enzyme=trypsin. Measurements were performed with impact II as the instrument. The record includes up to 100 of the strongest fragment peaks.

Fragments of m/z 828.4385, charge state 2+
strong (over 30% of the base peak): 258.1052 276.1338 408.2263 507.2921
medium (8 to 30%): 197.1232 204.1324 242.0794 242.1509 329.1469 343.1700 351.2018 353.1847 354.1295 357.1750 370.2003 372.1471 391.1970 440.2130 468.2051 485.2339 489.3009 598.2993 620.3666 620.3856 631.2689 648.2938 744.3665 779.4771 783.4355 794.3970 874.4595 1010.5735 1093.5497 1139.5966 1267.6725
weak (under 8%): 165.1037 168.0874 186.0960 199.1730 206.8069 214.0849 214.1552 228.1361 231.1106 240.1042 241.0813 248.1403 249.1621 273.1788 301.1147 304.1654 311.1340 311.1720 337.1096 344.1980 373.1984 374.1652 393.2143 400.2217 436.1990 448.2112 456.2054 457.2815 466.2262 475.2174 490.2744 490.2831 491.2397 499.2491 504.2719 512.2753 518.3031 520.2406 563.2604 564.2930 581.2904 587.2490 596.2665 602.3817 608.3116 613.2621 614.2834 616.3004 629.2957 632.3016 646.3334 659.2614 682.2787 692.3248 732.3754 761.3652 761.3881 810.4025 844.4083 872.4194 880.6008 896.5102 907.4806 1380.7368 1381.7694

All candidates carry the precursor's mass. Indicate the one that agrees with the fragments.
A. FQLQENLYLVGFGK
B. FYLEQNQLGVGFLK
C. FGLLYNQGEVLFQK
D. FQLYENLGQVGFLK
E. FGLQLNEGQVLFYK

Pick A, FQLQENLYLVGFGK. Count the b and y ions that match: 12 for A, 3 for B, 0 for C, 4 for D and 0 for E.

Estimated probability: 99%
What each peak is: 204.13 y2 | 351.20 y3 | 408.23 y4 | 507.29 y5 | 620.39 y6 | 783.44 y7 | 896.51 y8 | 1010.57 y9 | 1139.60 y10 | 1267.67 y11 | 1380.74 y12 | 276.13 b2 | 391.20 y4-NH3 | 490.27 y5-NH3 | 629.30 b5-NH3 | 248.14 a2 | 304.17 internal VGF | 357.18 internal ENL | 485.23 internal LQEN | 499.25 internal QLQE | 520.24 internal ENLY